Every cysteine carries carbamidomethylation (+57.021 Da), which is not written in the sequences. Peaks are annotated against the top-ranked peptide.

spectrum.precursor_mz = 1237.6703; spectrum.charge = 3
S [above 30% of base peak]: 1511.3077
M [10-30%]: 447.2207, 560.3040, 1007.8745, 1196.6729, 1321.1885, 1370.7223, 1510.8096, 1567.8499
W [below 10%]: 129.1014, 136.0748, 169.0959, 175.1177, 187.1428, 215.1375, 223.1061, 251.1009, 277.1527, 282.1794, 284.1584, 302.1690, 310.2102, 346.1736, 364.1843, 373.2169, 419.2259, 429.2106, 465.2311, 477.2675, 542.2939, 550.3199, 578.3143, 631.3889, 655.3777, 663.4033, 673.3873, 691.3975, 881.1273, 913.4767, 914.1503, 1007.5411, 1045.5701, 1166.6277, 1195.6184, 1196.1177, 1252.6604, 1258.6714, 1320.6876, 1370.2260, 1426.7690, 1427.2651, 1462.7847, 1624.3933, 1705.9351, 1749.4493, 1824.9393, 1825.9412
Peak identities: 175.1177 [y1], 373.2169 [y3], 1196.6729 [y11], 1195.6184 [y21++], 1320.6876 [y23++], 1370.2260 [y24++], 1426.7690 [y25++], 1510.8096 [y27++], 215.1375 [b2], 302.1690 [b3], 465.2311 [b4], 578.3143 [b5], 691.3975 [b6], 284.1584 [b3-H2O], 447.2207 [b4-H2O], 560.3040 [b5-H2O], 673.3873 [b6-H2O], 187.1428 [a2], 550.3199 [a5], 663.4033 [a6], 282.1794 [internal LPA], 346.1736 [internal LSY-H2O], 364.1843 [internal LSY], 477.2675 [internal LSYL], 631.3889 [internal PAIVHI], 136.0748 [imm. Y], 1196.1177 [y21++ iso1], 1321.1885 [y23++ iso1], 1427.2651 [y25++ iso1]
Shortlist:
  TLSYLLPAIVHINHQPFLERGDGPICLVLAPTR 90%
Formula: C170H272N46O45S | Monoisotopic mass: 3710.0130 Da | Backbone bonds with an ion: 12 of 32 | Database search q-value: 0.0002 | Protein match: Probable ATP-dependent RNA helicase DDX5 (DDX5, P17844) | Location: 145-177 | Organism: Homo sapiens

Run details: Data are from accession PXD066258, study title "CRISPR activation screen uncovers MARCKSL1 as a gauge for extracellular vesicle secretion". The biological material was derived from Homo sapiens. Protein digestion was performed with trypsin. Fragmentation type: HCD.